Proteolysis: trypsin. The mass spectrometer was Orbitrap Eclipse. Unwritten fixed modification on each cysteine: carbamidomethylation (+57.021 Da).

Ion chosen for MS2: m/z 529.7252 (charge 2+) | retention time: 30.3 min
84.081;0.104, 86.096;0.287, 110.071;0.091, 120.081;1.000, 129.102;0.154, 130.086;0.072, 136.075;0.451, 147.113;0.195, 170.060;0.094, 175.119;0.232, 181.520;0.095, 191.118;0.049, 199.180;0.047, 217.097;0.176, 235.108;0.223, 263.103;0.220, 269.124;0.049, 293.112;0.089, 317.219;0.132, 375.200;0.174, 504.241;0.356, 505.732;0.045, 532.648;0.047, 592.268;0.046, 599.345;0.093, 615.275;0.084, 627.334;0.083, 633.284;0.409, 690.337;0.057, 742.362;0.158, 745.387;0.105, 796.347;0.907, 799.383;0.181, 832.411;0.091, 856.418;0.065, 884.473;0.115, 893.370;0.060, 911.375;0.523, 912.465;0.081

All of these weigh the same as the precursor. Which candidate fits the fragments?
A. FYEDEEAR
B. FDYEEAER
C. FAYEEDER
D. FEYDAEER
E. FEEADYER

B = FDYEEAER. Matching b and y ions: 4 for A, 7 for B, 2 for C, 3 for D and 2 for E.

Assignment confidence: 0.99
Annotated peaks:
120.081,immonium F
136.075,immonium Y
175.119,y1
235.108,a2
263.103,b2
293.112,int. YE
375.200,y3
504.241,y4
615.275,y5-H2O
633.284,y5
796.347,y6
893.370,y7-H2O
911.375,y7